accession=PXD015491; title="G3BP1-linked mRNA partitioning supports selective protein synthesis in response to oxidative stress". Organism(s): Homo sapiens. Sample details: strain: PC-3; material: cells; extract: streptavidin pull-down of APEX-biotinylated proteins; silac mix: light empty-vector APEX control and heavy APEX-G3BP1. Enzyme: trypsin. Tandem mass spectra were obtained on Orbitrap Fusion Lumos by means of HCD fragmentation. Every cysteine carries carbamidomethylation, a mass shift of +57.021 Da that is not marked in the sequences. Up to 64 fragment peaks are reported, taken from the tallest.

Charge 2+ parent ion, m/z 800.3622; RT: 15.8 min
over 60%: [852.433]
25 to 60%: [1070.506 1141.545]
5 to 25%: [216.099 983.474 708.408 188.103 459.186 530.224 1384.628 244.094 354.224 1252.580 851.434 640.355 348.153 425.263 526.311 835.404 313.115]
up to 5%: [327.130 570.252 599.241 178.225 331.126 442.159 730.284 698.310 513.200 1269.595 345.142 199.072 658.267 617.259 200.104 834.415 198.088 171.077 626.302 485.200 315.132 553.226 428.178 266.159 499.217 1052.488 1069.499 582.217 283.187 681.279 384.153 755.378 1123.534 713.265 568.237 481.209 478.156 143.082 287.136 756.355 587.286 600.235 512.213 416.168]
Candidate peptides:
- NTDQASMPDNTAAQK[Label:13C(6)15N(2)] (99%)
Elemental formula: C56[13C]6H102N18[15N]2O27S | Calculated monoisotopic mass: 1598.7086 Da | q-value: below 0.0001 | Stretches of unproven order: N1-T2, Q14-K15
Fragment assignments: y2 = 283.19 | y3 = 354.22 | y4 = 425.26 | y5 = 526.31 | y6 = 640.36 | y7 = 755.38 | y8 = 852.43 | y9 = 983.47 | y10 = 1070.51 | y11 = 1141.55 | y12 = 1269.60 | y13 = 1384.63 | b2 = 216.10 | b3 = 331.13 | b4 = 459.19 | b5 = 530.22 | b6 = 617.26 | y2-NH3 = 266.16 | y8-H2O = 834.42 | y8-NH3 = 835.40 | y10-H2O = 1052.49 | y11-H2O = 1123.53 | y12-NH3 = 1252.58 | y12-H2O(2+) = 626.30 | b2-H2O = 198.09 | b2-NH3 = 199.07 | b3-H2O = 313.12 | b4-NH3 = 442.16 | b5-H2O = 512.21 | b5-NH3 = 513.20 | b6-H2O = 599.24 | b7-H2O = 730.28 | a2 = 188.10 | internal AA = 143.08 | internal QA = 200.10 | internal DQ = 244.09 | internal QAS = 287.14 | internal DQA = 315.13 | internal PDN = 327.13 | internal TDQ = 345.14 | internal PDNT = 428.18 | internal PDNTA = 499.22 | internal PDNTAA = 570.25